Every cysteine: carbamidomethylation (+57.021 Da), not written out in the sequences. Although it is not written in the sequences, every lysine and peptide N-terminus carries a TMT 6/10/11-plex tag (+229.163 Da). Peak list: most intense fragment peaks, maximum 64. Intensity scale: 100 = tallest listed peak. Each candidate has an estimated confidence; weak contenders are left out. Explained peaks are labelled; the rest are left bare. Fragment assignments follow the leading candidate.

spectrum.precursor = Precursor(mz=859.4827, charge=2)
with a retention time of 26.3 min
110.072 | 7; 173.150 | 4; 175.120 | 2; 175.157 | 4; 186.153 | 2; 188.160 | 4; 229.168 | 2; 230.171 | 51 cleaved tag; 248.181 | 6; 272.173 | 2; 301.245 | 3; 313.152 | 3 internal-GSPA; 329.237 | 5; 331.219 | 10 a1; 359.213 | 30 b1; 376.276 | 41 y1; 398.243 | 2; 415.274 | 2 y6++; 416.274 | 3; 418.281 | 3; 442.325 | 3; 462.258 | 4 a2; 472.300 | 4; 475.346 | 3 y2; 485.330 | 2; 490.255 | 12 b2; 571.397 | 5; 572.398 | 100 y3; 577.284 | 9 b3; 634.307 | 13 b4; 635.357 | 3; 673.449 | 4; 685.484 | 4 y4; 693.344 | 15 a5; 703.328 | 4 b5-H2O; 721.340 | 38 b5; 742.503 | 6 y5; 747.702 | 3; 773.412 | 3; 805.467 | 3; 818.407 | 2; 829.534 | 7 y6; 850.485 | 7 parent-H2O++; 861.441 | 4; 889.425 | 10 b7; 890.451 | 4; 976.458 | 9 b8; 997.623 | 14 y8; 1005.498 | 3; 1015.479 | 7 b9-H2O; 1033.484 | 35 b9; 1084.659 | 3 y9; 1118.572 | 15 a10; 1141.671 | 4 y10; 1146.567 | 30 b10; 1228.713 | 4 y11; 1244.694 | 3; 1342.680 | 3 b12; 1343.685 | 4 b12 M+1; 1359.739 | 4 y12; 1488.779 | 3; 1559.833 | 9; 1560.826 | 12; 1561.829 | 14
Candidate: EMSGSPASGIPVK - 0.99
Modified residues: only the fixed ones | Chemical formula: C69[13C]8H130N16[15N]2O23S | Monoisotopic mass: 1716.9486 Da | Backbone bonds with an ion: 11 of 12 | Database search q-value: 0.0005

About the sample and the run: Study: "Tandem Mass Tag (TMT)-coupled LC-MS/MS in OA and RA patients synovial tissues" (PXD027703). The sample analysed here came from Homo sapiens. Protein cleavage by trypsin. Fragmentation by HCD; spectra measured on Q Exactive.